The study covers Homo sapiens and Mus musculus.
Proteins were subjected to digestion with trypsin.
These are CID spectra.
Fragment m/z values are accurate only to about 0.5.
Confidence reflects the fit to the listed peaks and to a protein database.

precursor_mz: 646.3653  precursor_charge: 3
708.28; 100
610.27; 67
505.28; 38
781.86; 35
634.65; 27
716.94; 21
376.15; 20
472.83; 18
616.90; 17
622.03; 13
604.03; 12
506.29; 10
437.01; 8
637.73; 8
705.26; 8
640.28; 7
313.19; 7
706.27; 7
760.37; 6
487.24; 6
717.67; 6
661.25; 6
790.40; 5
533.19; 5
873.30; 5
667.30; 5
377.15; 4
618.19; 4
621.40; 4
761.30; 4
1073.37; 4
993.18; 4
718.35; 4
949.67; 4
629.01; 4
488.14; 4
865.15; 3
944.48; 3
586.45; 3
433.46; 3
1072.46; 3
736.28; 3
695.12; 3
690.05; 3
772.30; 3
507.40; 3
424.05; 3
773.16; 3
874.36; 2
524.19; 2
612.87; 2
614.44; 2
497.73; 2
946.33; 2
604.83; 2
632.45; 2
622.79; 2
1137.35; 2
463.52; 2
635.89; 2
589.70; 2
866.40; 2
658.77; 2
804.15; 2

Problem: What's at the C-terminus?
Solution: K = lysine.

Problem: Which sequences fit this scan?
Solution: [+229.1629]-SSGTVVLAQC[+57.0215]TVEK[+229.1629] (99%)

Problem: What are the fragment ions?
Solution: 376.15 y1; 505.28 y2; 604.03 y3; 705.26 y4; 661.25 b5; 760.37 b6; 873.30 b7; 437.01 b7²⁺; 944.48 b8; 472.83 b8²⁺; 1072.46 b9; 616.90 b10²⁺; 716.94 b12²⁺; 781.86 b13²⁺; 487.24 y2-H2O; 377.15 y1 13C; 506.29 y2 13C; 761.30 b6 13C; 874.36 b7 13C

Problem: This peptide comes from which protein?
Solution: Copine-6 (CPNE6, O95741, Homo sapiens), residues 278 to 291 (shared; other genes: 1).

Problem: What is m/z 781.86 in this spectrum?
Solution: The peak at m/z 781.86 is the ion b13²⁺, which here means the first 13 residues (SSGTVVLAQCTVE), charge 2+.